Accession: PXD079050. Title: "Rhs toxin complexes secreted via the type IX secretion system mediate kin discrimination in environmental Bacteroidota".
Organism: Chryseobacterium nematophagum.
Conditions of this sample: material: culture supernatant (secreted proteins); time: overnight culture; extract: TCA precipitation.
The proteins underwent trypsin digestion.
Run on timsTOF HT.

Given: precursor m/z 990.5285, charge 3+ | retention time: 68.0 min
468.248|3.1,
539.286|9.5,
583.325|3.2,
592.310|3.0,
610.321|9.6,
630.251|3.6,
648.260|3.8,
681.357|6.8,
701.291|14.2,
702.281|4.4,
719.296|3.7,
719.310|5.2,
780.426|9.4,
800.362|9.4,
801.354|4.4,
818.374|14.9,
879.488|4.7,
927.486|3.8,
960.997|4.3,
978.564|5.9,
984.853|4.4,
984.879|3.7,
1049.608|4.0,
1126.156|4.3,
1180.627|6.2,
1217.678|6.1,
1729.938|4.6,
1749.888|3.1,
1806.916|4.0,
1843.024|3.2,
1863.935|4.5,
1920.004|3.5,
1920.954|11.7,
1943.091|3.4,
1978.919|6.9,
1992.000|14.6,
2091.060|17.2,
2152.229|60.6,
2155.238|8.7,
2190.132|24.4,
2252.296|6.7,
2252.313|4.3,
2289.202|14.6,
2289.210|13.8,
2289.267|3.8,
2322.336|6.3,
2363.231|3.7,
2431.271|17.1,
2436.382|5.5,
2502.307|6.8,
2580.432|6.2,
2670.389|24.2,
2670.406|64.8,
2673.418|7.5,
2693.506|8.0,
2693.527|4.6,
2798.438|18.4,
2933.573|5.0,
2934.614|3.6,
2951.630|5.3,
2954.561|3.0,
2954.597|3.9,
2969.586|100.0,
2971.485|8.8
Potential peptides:
  EM(ox)LGSNAVPIVLPIGAEEDFKGVVDLIK	good, 90%
Calculated monoisotopic mass: 2968.5831 Da
Bond coverage: 8 of 27
Protein: Elongation factor G (fusA, A0A3M7LG00)
Protein's organism: Chryseobacterium nematophagum
Neutral mass: 2968.564 Da
Marked peaks:
468.248|3.1 internal PIGAE,
539.286|9.5 ?,
583.325|3.2 ?,
592.310|3.0 ?,
610.321|9.6 ?,
630.251|3.6 b6-H2O,
648.260|3.8 b6,
681.357|6.8 ?,
701.291|14.2 b7-H2O,
702.281|4.4 b7-NH3,
719.296|3.7 b7,
719.310|5.2 ?,
780.426|9.4 ?,
800.362|9.4 b8-H2O,
801.354|4.4 b8-NH3,
818.374|14.9 b8,
879.488|4.7 ?,
927.486|3.8 ?,
960.997|4.3 ?,
978.564|5.9 ?,
984.853|4.4 prec-NH3^3,
984.879|3.7 ?,
1049.608|4.0 ?,
1126.156|4.3 y21^2,
1180.627|6.2 ?,
1217.678|6.1 ?,
1729.938|4.6 y16,
1749.888|3.1 ?,
1806.916|4.0 ?,
1843.024|3.2 y17,
1863.935|4.5 ?,
1920.004|3.5 ?,
1920.954|11.7 ?,
1943.091|3.4 ?,
1978.919|6.9 ?,
1992.000|14.6 ?,
2091.060|17.2 ?,
2152.229|60.6 y20,
2155.238|8.7 ?,
2190.132|24.4 ?,
2252.296|6.7 ?,
2252.313|4.3 ?,
2289.202|14.6 ?,
2289.210|13.8 ?,
2289.267|3.8 ?,
2322.336|6.3 y22,
2363.231|3.7 ?,
2431.271|17.1 ?,
2436.382|5.5 y23,
2502.307|6.8 ?,
2580.432|6.2 y25,
2670.389|24.2 ?,
2670.406|64.8 ?,
2673.418|7.5 ?,
2693.506|8.0 y26,
2693.527|4.6 ?,
2798.438|18.4 ?,
2933.573|5.0 ?,
2934.614|3.6 ?,
2951.630|5.3 ?,
2954.561|3.0 ?,
2954.597|3.9 ?,
2969.586|100.0 prec,
2971.485|8.8 ?